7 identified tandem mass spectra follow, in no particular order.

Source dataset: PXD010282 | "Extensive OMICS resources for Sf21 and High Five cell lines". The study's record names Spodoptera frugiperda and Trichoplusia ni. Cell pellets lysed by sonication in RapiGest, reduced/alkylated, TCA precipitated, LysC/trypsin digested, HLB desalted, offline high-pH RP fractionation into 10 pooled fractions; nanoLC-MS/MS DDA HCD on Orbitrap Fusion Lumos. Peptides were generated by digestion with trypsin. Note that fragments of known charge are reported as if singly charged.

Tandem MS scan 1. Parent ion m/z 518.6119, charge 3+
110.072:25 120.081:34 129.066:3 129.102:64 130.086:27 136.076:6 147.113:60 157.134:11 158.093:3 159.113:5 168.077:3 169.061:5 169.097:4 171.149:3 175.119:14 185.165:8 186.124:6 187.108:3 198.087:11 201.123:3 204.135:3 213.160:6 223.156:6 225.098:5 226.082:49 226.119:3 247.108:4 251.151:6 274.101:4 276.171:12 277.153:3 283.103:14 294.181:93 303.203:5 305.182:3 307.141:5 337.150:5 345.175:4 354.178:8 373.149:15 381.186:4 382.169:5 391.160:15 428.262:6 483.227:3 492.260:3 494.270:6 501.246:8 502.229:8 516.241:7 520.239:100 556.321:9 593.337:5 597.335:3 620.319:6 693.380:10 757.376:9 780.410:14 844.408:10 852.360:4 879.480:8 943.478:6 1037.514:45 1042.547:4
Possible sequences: {"QGNVLVVSHQAVM[Oxidation]R": "99%"}
Modified residues: oxidation on M13
Monoisotopic mass: 1552.8144 Da
Assigned peaks:
110.072 25 H immonium
120.081 34 ?
129.066 3 ?
129.102 64 ?
130.086 27 ?
136.076 6 ?
147.113 60 ?
157.134 11 ?
158.093 3 a2
159.113 5 ?
168.077 3 b2-H2O
169.061 5 b2-NH3
169.097 4 ?
171.149 3 ?
175.119 14 y1
185.165 8 ?
186.124 6 ?
187.108 3 ?
198.087 11 ?
201.123 3 ?
204.135 3 ?
213.160 6 ?
223.156 6 ?
225.098 5 ?
226.082 49 ?
226.119 3 ?
247.108 4 ?
251.151 6 ?
274.101 4 ?
276.171 12 ?
277.153 3 ?
283.103 14 b3-NH3
294.181 93 ?
303.203 5 ?
305.182 3 ?
307.141 5 ?
337.150 5 ?
345.175 4 ?
354.178 8 ?
373.149 15 ?
381.186 4 b4-H2O
382.169 5 b4-NH3
391.160 15 ?
428.262 6 y4-CH4SO
483.227 3 ?
492.260 3 y4
494.270 6 b5-H2O
501.246 8 ?
502.229 8 ?
516.241 7 ?
520.239 100 ?
556.321 9 y5-CH4SO
593.337 5 b6-H2O
597.335 3 ?
620.319 6 y5
693.380 10 y6-CH4SO
757.376 9 y6
780.410 14 y7-CH4SO
844.408 10 y7
852.360 4 ?
879.480 8 y8-CH4SO
943.478 6 y8
1037.514 45 ?
1042.547 4 y9

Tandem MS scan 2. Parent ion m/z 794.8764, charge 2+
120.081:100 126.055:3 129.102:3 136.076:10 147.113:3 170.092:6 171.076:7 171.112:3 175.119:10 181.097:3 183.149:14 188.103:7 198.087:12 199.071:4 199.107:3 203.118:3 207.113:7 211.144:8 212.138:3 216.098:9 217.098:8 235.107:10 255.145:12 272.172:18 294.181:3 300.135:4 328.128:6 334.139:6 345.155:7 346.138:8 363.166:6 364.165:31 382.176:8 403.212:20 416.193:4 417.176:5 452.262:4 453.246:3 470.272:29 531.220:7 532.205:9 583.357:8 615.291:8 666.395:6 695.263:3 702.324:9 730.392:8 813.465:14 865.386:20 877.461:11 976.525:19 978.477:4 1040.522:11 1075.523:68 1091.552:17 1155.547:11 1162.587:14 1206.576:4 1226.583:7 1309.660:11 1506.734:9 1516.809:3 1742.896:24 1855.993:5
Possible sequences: {"QSFADYFM[Oxidation]IPTPR": "99%"}
Modified residues: oxidation on M8
Monoisotopic mass: 1587.7392 Da
Assigned peaks:
120.081 100 F immonium
126.055 3 ?
129.102 3 ?
136.076 10 Y immonium
147.113 3 ?
170.092 6 ?
171.076 7 ?
171.112 3 int PT-CO
175.119 10 y1
181.097 3 int PT-H2O
183.149 14 int IP-CO
188.103 7 a2
198.087 12 b2-H2O
199.071 4 b2-NH3
199.107 3 int PT
203.118 3 ?
207.113 7 int SF-CO
211.144 8 int IP
212.138 3 ?
216.098 9 b2
217.098 8 int SF-H2O
235.107 10 int SF
255.145 12 y2-NH3
272.172 18 y2
294.181 3 ?
300.135 4 ?
328.128 6 ?
334.139 6 int FAD
345.155 7 b3-H2O
346.138 8 b3-NH3
363.166 6 b3
364.165 31 ?
382.176 8 ?
403.212 20 ?
416.193 4 b4-H2O
417.176 5 b4-NH3
452.262 4 y4-H2O
453.246 3 y4-NH3
470.272 29 y4
531.220 7 b5-H2O
532.205 9 b5-NH3
583.357 8 y5
615.291 8 ?
666.395 6 y6-CH4SO
695.263 3 b6-NH3
702.324 9 ?
730.392 8 y6
813.465 14 y7-CH4SO
865.386 20 ?
877.461 11 y7
976.525 19 y8-CH4SO
978.477 4 ?
1040.522 11 y8
1075.523 68 ?
1091.552 17 y9-CH4SO
1155.547 11 y9
1162.587 14 y10-CH4SO
1206.576 4 ?
1226.583 7 y10
1309.660 11 y11-CH4SO
1506.734 9 ?
1516.809 3 ?
1742.896 24 ?
1855.993 5 ?

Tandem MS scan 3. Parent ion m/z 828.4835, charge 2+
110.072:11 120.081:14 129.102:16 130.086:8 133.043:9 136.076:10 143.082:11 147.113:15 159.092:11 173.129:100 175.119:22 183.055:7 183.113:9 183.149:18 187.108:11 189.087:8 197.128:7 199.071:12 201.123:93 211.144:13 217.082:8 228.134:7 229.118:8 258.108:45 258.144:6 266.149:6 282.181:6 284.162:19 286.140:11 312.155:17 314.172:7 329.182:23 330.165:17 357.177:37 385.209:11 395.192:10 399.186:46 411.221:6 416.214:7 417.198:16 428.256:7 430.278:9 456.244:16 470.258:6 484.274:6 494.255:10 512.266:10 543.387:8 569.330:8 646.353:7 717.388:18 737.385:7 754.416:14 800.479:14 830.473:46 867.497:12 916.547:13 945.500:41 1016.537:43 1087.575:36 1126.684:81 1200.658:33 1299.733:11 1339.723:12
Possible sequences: {"TVESIPLSTNAGLIIK": "90%"}
Modified residues: none
Monoisotopic mass: 1654.9505 Da
Assigned peaks:
110.072 11 ?
120.081 14 ?
129.102 16 y1-H2O
130.086 8 y1-NH3
133.043 9 ?
136.076 10 ?
143.082 11 ?
147.113 15 y1
159.092 11 ?
173.129 100 a2
175.119 22 ?
183.055 7 ?
183.113 9 b2-H2O
183.149 18 ?
187.108 11 ?
189.087 8 ?
197.128 7 ?
199.071 12 ?
201.123 93 b2
211.144 13 ?
217.082 8 ?
228.134 7 ?
229.118 8 ?
258.108 45 ?
258.144 6 ?
266.149 6 ?
282.181 6 ?
284.162 19 ?
286.140 11 ?
312.155 17 b3-H2O
314.172 7 ?
329.182 23 ?
330.165 17 b3
357.177 37 ?
385.209 11 ?
395.192 10 ?
399.186 46 b4-H2O
411.221 6 ?
416.214 7 int LSTN
417.198 16 b4
428.256 7 ?
430.278 9 ?
456.244 16 ?
470.258 6 ?
484.274 6 ?
494.255 10 ?
512.266 10 b5-H2O
543.387 8 y5
569.330 8 ?
646.353 7 ?
717.388 18 ?
737.385 7 ?
754.416 14 ?
800.479 14 ?
830.473 46 ?
867.497 12 ?
916.547 13 y9
945.500 41 ?
1016.537 43 ?
1087.575 36 ?
1126.684 81 y11
1200.658 33 ?
1299.733 11 ?
1339.723 12 ?

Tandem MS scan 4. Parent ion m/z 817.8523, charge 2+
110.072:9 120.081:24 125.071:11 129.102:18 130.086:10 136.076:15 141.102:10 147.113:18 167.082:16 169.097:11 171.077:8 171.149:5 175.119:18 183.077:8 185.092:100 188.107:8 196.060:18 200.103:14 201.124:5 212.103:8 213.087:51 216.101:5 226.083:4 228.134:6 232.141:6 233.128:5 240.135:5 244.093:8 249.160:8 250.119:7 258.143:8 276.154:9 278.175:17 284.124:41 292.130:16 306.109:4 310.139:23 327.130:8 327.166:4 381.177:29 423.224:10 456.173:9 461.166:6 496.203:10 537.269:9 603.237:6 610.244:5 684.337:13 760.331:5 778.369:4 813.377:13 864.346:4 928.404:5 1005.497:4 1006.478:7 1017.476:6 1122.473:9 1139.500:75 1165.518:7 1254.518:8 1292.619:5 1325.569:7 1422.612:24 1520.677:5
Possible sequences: {"DPPADPNDEFNFEK": "99%"}
Modified residues: none
Monoisotopic mass: 1633.6896 Da
Assigned peaks:
110.072 9 ?
120.081 24 F immonium
125.071 11 ?
129.102 18 y1-H2O
130.086 10 y1-NH3
136.076 15 ?
141.102 10 int PA-CO
147.113 18 y1
167.082 16 ?
169.097 11 int PA
171.077 8 ?
171.149 5 ?
175.119 18 ?
183.077 8 ?
185.092 100 a2
188.107 8 ?
196.060 18 ?
200.103 14 ?
201.124 5 ?
212.103 8 int PN
213.087 51 b2
216.101 5 ?
226.083 4 ?
228.134 6 ?
232.141 6 ?
233.128 5 ?
240.135 5 ?
244.093 8 ?
249.160 8 ?
250.119 7 ?
258.143 8 y2-H2O
276.154 9 y2
278.175 17 ?
284.124 41 int PAD
292.130 16 b3-H2O
306.109 4 ?
310.139 23 b3
327.130 8 int DPN
327.166 4 ?
381.177 29 b4
423.224 10 y3
456.173 9 int PNDE
461.166 6 ?
496.203 10 b5
537.269 9 y4
603.237 6 int PNDEF
610.244 5 int PADPND
684.337 13 y5
760.331 5 y13++
778.369 4 ?
813.377 13 y6
864.346 4 ?
928.404 5 y7
1005.497 4 ?
1006.478 7 ?
1017.476 6 ?
1122.473 9 y9-NH3
1139.500 75 y9
1165.518 7 ?
1254.518 8 y10
1292.619 5 ?
1325.569 7 y11
1422.612 24 y12
1520.677 5 ?

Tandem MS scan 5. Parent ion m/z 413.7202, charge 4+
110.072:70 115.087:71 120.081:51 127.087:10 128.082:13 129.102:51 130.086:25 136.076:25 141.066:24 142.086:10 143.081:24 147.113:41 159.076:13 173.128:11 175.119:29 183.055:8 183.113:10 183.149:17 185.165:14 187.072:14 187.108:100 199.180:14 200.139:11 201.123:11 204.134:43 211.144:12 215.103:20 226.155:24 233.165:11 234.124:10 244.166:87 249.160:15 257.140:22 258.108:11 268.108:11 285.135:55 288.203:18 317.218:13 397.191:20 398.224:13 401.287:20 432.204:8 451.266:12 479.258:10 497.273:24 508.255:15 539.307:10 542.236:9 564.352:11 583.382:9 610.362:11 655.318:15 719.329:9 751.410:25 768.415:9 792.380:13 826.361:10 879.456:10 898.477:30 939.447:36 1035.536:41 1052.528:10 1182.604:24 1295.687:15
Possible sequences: {"AADVIFHFHQELPK": "99%"}
Modified residues: none
Monoisotopic mass: 1650.8518 Da
Assigned peaks:
110.072 70 H immonium
115.087 71 a2
120.081 51 F immonium
127.087 10 ?
128.082 13 ?
129.102 51 y1-H2O
130.086 25 y1-NH3
136.076 25 ?
141.066 24 ?
142.086 10 ?
143.081 24 b2
147.113 41 y1
159.076 13 ?
173.128 11 ?
175.119 29 ?
183.055 8 ?
183.113 10 ?
183.149 17 ?
185.165 14 ?
187.072 14 ?
187.108 100 ?
199.180 14 ?
200.139 11 ?
201.123 11 ?
204.134 43 ?
211.144 12 ?
215.103 20 ?
226.155 24 y2-H2O
233.165 11 ?
234.124 10 ?
244.166 87 y2
249.160 15 ?
257.140 22 ?
258.108 11 b3
268.108 11 ?
285.135 55 ?
288.203 18 ?
317.218 13 ?
397.191 20 ?
398.224 13 ?
401.287 20 ?
432.204 8 int FHF
451.266 12 ?
479.258 10 ?
497.273 24 ?
508.255 15 int HQEL
539.307 10 ?
542.236 9 int FHQE
564.352 11 ?
583.382 9 ?
610.362 11 ?
655.318 15 ?
719.329 9 ?
751.410 25 y6
768.415 9 ?
792.380 13 ?
826.361 10 ?
879.456 10 ?
898.477 30 y7
939.447 36 ?
1035.536 41 y8
1052.528 10 ?
1182.604 24 y9
1295.687 15 y10

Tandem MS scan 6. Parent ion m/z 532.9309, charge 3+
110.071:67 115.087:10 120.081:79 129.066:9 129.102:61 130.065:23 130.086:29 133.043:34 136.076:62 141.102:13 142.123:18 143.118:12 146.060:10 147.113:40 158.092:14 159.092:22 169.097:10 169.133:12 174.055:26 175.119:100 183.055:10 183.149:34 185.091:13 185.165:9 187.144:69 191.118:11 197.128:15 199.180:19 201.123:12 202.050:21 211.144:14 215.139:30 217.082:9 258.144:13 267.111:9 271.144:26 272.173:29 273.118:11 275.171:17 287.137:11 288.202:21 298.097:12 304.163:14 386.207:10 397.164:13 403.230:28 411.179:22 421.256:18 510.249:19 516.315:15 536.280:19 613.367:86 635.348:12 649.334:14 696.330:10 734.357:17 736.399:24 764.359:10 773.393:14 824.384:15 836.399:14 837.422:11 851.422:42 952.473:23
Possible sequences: {"IC[Carbamidomethyl]HVWQC[Carbamidomethyl]PILDR": "99%"}
Modified residues: carbamidomethylation on C2 and carbamidomethylation on C7
Monoisotopic mass: 1595.7701 Da
Assigned peaks:
110.071 67 H immonium
115.087 10 ?
120.081 79 ?
129.066 9 ?
129.102 61 ?
130.065 23 ?
130.086 29 ?
133.043 34 C(cam) immonium
136.076 62 ?
141.102 13 ?
142.123 18 ?
143.118 12 ?
146.060 10 ?
147.113 40 ?
158.092 14 y1-NH3
159.092 22 W immonium
169.097 10 ?
169.133 12 ?
174.055 26 ?
175.119 100 y1
183.055 10 ?
183.149 34 ?
185.091 13 ?
185.165 9 ?
187.144 69 ?
191.118 11 ?
197.128 15 ?
199.180 19 ?
201.123 12 ?
202.050 21 ?
211.144 14 ?
215.139 30 ?
217.082 9 ?
258.144 13 ?
267.111 9 ?
271.144 26 ?
272.173 29 ?
273.118 11 y2-NH3
275.171 17 ?
287.137 11 ?
288.202 21 ?
298.097 12 ?
304.163 14 ?
386.207 10 y3-NH3
397.164 13 int C[Carbamidomethyl]HV
403.230 28 y3
411.179 22 b3
421.256 18 ?
510.249 19 b4
516.315 15 y4
536.280 19 ?
613.367 86 y5
635.348 12 ?
649.334 14 ?
696.330 10 b5
734.357 17 ?
736.399 24 ?
764.359 10 ?
773.393 14 y6
824.384 15 b6
836.399 14 ?
837.422 11 ?
851.422 42 ?
952.473 23 ?

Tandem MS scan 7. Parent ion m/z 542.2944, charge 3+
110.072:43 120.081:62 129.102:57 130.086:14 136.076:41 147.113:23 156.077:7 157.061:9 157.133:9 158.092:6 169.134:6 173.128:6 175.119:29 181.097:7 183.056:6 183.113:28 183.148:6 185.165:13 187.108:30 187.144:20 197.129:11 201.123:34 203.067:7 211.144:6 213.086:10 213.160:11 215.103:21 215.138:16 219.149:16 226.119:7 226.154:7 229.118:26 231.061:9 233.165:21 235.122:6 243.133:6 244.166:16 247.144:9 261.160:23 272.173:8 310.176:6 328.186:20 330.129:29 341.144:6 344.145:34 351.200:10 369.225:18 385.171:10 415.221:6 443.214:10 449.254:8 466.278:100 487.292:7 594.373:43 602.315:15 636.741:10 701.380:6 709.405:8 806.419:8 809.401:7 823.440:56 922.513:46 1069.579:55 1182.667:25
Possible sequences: {"LDDVLFVNDKPPPR": "99%"}
Modified residues: none
Monoisotopic mass: 1623.8621 Da
Assigned peaks:
110.072 43 ?
120.081 62 F immonium
129.102 57 ?
130.086 14 ?
136.076 41 ?
147.113 23 ?
156.077 7 ?
157.061 9 ?
157.133 9 ?
158.092 6 y1-NH3
169.134 6 ?
173.128 6 ?
175.119 29 y1
181.097 7 ?
183.056 6 ?
183.113 28 ?
183.148 6 ?
185.165 13 int VL-CO
187.108 30 int DV-CO
187.144 20 ?
197.129 11 ?
201.123 34 a2
203.067 7 int DD-CO
211.144 6 ?
213.086 10 ?
213.160 11 int VL
215.103 21 int DV
215.138 16 ?
219.149 16 int FV-CO
226.119 7 ?
226.154 7 int KP
229.118 26 b2
231.061 9 int DD
233.165 21 int LF-CO
235.122 6 ?
243.133 6 ?
244.166 16 ?
247.144 9 int FV
261.160 23 int LF
272.173 8 y2
310.176 6 ?
328.186 20 int DVL
330.129 29 int DDV
341.144 6 ?
344.145 34 b3
351.200 10 ?
369.225 18 y3
385.171 10 ?
415.221 6 a4
443.214 10 b4
449.254 8 y4-NH3
466.278 100 y4
487.292 7 ?
594.373 43 y5
602.315 15 ?
636.741 10 ?
701.380 6 ?
709.405 8 y6
806.419 8 y7-NH3
809.401 7 ?
823.440 56 y7
922.513 46 y8
1069.579 55 y9
1182.667 25 y10